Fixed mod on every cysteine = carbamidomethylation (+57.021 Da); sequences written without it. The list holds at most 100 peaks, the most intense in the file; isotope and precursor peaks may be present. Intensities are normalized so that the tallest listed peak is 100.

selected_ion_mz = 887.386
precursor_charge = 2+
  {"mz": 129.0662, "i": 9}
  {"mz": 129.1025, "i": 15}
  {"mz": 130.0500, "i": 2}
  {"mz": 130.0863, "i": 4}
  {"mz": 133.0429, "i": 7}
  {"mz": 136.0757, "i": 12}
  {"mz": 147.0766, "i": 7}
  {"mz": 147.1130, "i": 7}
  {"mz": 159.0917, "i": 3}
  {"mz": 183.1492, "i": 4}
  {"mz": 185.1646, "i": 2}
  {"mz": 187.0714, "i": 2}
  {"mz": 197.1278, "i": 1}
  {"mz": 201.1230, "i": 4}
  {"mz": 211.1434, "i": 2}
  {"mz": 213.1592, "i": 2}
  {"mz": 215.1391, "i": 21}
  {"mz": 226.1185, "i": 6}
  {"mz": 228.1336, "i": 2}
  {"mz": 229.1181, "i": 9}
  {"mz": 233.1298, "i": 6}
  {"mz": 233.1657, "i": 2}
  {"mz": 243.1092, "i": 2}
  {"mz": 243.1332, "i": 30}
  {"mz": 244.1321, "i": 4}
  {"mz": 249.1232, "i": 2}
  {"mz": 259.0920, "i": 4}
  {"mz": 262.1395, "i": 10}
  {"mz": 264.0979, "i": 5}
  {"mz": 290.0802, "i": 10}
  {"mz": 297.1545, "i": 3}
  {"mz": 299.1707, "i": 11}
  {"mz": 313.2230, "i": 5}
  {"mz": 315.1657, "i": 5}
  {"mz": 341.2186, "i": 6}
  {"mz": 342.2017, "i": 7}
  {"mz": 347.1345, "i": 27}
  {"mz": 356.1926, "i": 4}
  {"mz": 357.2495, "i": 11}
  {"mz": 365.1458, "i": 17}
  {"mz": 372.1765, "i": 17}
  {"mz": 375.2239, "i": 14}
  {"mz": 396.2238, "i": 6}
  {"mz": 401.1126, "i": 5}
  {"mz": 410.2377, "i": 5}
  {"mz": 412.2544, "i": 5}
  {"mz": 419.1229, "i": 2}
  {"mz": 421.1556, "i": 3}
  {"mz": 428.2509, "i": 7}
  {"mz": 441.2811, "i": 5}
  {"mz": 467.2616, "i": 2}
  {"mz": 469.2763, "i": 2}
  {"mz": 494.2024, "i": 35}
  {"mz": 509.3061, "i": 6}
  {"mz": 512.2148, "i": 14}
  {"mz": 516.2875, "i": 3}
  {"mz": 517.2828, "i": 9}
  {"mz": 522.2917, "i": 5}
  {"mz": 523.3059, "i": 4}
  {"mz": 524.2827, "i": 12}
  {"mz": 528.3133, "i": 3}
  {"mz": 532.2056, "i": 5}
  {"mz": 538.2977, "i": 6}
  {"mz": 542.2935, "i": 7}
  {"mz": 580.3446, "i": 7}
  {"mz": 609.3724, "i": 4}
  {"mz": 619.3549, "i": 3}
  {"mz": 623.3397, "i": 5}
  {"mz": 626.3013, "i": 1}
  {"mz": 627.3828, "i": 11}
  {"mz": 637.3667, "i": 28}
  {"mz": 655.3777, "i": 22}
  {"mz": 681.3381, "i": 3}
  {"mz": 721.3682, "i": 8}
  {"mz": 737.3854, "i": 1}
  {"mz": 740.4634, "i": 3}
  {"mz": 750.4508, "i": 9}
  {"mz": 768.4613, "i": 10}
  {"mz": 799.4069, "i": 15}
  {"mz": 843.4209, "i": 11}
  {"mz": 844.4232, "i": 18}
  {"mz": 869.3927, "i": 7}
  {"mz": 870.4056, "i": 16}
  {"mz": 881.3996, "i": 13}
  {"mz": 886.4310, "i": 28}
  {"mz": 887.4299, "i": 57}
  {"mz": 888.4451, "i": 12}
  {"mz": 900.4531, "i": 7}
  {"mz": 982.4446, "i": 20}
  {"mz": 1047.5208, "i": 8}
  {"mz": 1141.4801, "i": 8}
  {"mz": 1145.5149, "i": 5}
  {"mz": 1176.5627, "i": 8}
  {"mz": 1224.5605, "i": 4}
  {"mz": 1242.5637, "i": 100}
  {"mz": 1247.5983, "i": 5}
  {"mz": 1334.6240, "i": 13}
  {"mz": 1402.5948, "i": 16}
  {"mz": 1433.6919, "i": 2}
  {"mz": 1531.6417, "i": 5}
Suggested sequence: LEECPYTCGFCPLK
Assignment confidence: near certain, 99%
PTMs: only the fixed ones
Matched intensity: 33%
Bond coverage: 10 of 13
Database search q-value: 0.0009
Source protein: ShKT domain-containing protein (NEMVEDRAFT_v1g198760, A7RLA1)
Species: Nematostella vectensis
Peptide ends: one end was not made by the enzyme
Peak annotations:
- y1, 147.1130
- y3, 357.2495
- y4, 517.2828
- y6, 721.3682
- y7, 881.3996
- y8, 982.4446
- y9, 1145.5149
- y10, 1242.5637
- y11, 1402.5948
- y12, 1531.6417
- b2, 243.1332
- b3, 372.1765
- b4, 532.2056
- y1-H2O, 129.1025
- y1-NH3, 130.0863
- y10-H2O, 1224.5605
- a2, 215.1391
- internal EEC-H2O, 401.1126
- internal EEC, 419.1229
- internal CPY, 421.1556
- imm C(cam), 133.0429
- imm Y, 136.0757

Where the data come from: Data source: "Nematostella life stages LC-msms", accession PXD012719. The analysed material came from Nematostella vectensis. The peptides result from digestion with trypsin. Instrument = Q Exactive. Multiply charged fragments may be listed at their singly charged m/z, since the data were charge-deconvoluted.